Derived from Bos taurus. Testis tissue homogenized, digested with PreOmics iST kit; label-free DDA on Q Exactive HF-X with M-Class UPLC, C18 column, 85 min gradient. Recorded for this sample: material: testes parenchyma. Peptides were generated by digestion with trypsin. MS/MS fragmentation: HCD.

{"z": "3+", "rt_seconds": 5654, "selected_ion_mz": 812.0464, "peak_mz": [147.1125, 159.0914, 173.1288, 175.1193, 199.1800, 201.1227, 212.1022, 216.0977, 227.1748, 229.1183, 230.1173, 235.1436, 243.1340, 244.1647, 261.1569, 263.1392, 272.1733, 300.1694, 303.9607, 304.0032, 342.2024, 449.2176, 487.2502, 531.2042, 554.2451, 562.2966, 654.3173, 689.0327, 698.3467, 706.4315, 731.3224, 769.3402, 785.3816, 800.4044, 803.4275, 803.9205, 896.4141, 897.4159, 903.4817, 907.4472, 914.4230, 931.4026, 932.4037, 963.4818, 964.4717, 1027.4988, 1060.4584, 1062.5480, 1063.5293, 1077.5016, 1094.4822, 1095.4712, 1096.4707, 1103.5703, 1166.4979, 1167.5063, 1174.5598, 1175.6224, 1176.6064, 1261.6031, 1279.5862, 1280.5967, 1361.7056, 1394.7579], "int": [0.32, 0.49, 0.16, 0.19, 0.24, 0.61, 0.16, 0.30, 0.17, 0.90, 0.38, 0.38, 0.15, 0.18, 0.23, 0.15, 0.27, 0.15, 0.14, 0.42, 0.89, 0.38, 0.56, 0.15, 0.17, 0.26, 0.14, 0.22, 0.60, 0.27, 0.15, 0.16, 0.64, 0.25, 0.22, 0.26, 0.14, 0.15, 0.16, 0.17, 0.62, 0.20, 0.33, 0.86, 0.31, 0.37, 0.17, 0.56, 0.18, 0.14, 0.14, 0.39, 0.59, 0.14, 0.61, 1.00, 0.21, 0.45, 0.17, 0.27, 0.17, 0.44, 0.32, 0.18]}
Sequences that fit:
1) SQEGESIAEEISFLESPNPENK	99%
Modifications: none
Formula: C103H160N26O42
Matched intensity: 24%
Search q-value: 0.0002
Source protein: Protein sel-1 homolog 1 (SEL1L, F1MGJ5)
Residues: 81-102
Taxon: Bos taurus
Neutral mass: 2433.117 Da
Residues whose order the peaks leave open: S1-Q2, E3-E5, S6-I7, A8-E9, P17-N18, P19-E20
Peak annotations: y1 +K (147.1125) | y2 +N (261.1569) | y4 +PE (487.2502) | y6 +PN (698.3467) | y7 +S (785.3816) | y8 +E (914.4230) | y9 +L (1027.4988) | y10 +F (1174.5598) | y11 +S (1261.6031) | b2 +SQ (216.0977) | b5 +EGE (531.2042) | b7 +SI (731.3224) | b9 +AE (931.4026) | b10 +E (1060.4584) | y8-H2O (896.4141) | y8-H2O isotope (897.4159)
Probable co-eluting peptide: YVWLVYEQEGPLK, charge 2, m/z 812.43; its peaks: b2 (263.1392) | b3 (449.2176) | y8 (963.4818) | y9 (1062.5480) | y10 (1175.6224) | y11 (1361.7056)